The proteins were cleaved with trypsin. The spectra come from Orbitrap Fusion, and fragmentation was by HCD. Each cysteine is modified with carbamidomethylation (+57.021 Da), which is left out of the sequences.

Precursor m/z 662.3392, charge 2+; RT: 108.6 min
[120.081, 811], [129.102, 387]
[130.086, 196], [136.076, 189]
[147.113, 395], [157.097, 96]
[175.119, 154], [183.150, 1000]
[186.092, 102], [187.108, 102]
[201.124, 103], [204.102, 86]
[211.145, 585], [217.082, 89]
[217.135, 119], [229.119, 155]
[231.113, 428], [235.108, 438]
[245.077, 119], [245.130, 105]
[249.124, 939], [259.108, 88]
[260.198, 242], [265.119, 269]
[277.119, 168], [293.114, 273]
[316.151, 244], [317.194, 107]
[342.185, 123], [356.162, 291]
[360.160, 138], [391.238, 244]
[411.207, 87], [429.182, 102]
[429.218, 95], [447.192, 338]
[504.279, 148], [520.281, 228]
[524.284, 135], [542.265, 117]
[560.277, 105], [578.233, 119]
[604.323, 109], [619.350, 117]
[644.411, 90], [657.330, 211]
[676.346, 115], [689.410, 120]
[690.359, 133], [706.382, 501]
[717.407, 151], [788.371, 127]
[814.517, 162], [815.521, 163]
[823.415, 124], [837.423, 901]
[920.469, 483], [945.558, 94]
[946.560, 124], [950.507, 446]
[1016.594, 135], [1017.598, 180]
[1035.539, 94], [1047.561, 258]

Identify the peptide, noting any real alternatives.
EFPLMSVEMIK
P(correct): 0.99
Other candidates: none

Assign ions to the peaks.
120.081 imm(F), 129.102 y(1)-H2O, 130.086 y(1)-NH3, 147.113 y(1), 249.124 a(2), 259.108 b(2)-H2O, 260.198 y(2), 277.119 b(2), 316.151 SVE internal, 342.185 PLM internal, 356.162 b(3)-H2O, 360.160 VEM internal, 391.238 y(3), 429.218 PLMS internal, 447.192 MSVE internal, 520.281 y(4), 524.284 y(9)²⁺, 619.350 y(5), 657.330 PLMSVE internal, 706.382 y(6), 837.423 y(7), 950.507 y(8), 1047.561 y(9)

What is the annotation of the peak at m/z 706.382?
The identity of the m/z 706.382 peak is y(6): the last 6 residues (SVEMIK), charge 1+.